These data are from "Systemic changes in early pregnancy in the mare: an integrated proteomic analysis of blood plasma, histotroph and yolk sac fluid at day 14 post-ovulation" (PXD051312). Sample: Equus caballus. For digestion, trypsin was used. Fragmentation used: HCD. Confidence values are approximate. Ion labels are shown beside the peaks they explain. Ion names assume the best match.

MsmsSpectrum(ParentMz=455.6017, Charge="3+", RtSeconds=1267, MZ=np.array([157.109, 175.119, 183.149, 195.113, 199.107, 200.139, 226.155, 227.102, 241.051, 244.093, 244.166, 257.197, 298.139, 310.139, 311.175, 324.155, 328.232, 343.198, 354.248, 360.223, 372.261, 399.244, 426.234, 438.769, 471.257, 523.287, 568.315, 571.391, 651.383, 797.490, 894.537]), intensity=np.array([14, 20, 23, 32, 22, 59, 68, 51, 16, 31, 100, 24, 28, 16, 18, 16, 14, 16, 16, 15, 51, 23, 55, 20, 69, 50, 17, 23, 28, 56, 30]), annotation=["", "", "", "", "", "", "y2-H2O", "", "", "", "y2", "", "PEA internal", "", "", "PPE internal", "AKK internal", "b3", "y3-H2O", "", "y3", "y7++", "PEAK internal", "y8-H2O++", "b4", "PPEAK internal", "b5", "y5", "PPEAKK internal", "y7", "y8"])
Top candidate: KVDQPPEAKKPK
Assignment confidence: very high, 99%
PTMs: none; Molecular formula: C61H105N17O18; Calculated monoisotopic mass: 1363.7823 Da; Mass error: +0.7 ppm; Share of listed intensity explained: 67%; Bonds covered: 6 of 11; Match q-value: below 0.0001; Neutral mass: 1363.783 Da